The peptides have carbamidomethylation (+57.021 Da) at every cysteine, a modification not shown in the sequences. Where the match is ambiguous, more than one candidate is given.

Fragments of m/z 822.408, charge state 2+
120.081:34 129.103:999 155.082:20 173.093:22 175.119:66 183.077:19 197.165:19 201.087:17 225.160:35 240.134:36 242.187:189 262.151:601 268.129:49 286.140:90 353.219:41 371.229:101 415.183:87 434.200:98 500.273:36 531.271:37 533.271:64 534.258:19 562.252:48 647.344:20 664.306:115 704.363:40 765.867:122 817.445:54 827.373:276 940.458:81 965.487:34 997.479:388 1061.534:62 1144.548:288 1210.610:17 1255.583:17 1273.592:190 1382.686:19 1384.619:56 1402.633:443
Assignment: IKEEFGIYMVGDSR (confident, 99%)
Mods: none | Matched intensity: 69% | Bonds covered: 12 of 13 | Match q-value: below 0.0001 | Protein: Aromatic-amino-acid aminotransferase (tyrB, P95468) | Protein's organism: Paracoccus denitrificans | Observed mass: 1642.801 Da
Peaks accounted for:
  262.151 y2
  1402.633 y12
  997.479 y9
  1144.548 y10
  827.373 y7
  1273.592 y11
  242.187 b2
  765.867 y13 2+
  664.306 y6
  371.229 b3
  434.200 y4
  940.458 y8
  175.119 y1
  533.271 y5
  1384.619 y12-H2O
  817.445 b7
  353.219 b3-H2O
  704.363 b6
  500.273 b4
  225.160 b2-NH3
  120.081 Imm-F
  647.344 b5
  534.258 internal KEEF
  1255.583 y11-H2O
  1210.610 b10

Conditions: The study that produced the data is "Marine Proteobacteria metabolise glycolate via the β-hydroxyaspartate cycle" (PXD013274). The sample originates from Paracoccus denitrificans PD1222. Peptides were generated by digestion with trypsin. Instrument of acquisition: Q Exactive.